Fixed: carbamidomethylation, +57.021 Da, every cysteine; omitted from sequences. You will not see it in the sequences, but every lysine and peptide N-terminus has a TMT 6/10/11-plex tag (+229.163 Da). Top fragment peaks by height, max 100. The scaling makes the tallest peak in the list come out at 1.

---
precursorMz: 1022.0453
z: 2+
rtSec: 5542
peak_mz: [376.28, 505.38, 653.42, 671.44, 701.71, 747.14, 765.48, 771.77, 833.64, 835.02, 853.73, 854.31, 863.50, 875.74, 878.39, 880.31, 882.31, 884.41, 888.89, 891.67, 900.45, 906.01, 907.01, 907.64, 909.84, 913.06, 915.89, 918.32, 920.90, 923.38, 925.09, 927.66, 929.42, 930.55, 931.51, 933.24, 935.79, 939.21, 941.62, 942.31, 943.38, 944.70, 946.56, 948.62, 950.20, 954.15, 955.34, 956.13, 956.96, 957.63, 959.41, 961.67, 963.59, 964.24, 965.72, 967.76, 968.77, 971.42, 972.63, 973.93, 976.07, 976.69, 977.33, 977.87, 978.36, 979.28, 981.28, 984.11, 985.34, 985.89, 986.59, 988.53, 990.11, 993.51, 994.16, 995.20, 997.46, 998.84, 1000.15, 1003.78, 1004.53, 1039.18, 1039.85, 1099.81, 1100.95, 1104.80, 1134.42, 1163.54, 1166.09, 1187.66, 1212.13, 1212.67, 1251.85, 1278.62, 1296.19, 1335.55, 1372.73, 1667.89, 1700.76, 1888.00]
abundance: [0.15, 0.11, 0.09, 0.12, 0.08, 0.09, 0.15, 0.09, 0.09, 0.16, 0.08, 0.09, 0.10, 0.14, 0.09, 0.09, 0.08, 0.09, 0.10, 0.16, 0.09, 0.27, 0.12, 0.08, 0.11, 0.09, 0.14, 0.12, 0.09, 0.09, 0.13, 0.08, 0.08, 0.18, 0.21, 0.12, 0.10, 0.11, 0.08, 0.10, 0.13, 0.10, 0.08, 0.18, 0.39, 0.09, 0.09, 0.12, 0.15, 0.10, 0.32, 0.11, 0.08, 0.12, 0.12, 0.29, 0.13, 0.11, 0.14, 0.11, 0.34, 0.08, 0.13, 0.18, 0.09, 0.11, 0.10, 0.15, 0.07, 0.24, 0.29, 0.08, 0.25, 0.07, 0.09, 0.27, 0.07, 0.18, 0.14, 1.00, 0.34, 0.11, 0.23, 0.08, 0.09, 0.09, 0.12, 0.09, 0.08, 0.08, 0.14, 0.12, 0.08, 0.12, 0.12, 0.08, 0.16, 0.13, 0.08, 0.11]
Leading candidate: LQSIMTFLDEMEK
Chance of being right: 90%
Formula: C85[13C]8H153N17[15N]2O27S2
Monoisotopic mass: 2042.0834 Da
Precursor error: -3.6 ppm
Share of listed intensity explained: 10%
Bonds covered: 7 of 12
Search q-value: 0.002
Protein match: Centrosomal protein of 131 kDa (Cep131, Q62036)
Position in protein: 511-523
Measured neutral mass: 2042.076 Da
Order not fixed by the main ion series: Q2-I4, M5-F7, E10-M11
Peak assignments:
y1: 376.28
y2: 505.38
b4-H2O: 653.42
b4: 671.44
y4: 765.48
y5-NH3: 863.50
y5: 880.31
y6: 993.51
b8: 1163.54
b9: 1278.62
y9: 1372.73
b12: 1667.89
y12: 1700.76

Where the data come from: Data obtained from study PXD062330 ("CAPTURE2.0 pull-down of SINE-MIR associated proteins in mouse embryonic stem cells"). organism=Mus musculus. Experimental condition: strain: embryonic stem cells; material: cells; extract: CAPTURE2.0 biotin pull-down (biotinylated dCas9 with MIR-targeting sgRNAs). Proteins were cut into peptides with trypsin. Fragmentation: CID; instrument: Orbitrap Eclipse. Fragment tolerance: 0.5 m/z.